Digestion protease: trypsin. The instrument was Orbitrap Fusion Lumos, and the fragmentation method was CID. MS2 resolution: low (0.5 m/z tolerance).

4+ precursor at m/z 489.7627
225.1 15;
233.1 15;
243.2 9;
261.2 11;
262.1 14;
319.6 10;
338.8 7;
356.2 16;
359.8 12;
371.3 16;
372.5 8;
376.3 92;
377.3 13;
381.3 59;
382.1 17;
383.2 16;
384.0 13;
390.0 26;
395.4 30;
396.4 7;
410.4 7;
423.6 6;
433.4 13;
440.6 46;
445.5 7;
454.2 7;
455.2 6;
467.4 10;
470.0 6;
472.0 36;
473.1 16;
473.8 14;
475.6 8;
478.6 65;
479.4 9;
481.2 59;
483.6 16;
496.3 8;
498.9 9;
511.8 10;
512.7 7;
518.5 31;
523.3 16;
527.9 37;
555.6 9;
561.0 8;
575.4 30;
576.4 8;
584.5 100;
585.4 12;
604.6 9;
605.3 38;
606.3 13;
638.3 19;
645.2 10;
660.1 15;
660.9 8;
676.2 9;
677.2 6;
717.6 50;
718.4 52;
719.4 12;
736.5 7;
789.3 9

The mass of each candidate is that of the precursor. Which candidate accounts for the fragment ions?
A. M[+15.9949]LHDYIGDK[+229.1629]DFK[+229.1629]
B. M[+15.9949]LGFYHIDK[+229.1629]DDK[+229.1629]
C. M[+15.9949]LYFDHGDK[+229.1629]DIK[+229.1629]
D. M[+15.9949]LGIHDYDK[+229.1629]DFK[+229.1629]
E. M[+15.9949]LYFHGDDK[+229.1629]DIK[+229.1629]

Selected: A, M[+15.9949]LHDYIGDK[+229.1629]DFK[+229.1629]. b and y ions that find a matching peak: 22 for A, 7 for B, 9 for C, 15 for D and 10 for E.

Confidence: almost certain, 99%
Matched peaks:
a2	233.1
b2-H2O	243.2
b2	261.2
b5²⁺	338.8
y1	376.3
y1 13C	377.3
b6²⁺	395.4
b7²⁺	423.6
b9³⁺	440.6
b10³⁺	478.6
b8²⁺	481.2
y2	523.3
b11³⁺	527.9
y6²⁺	584.5
y3	638.3
b9²⁺	660.1
b5	676.2
b10²⁺	717.6
b6	789.3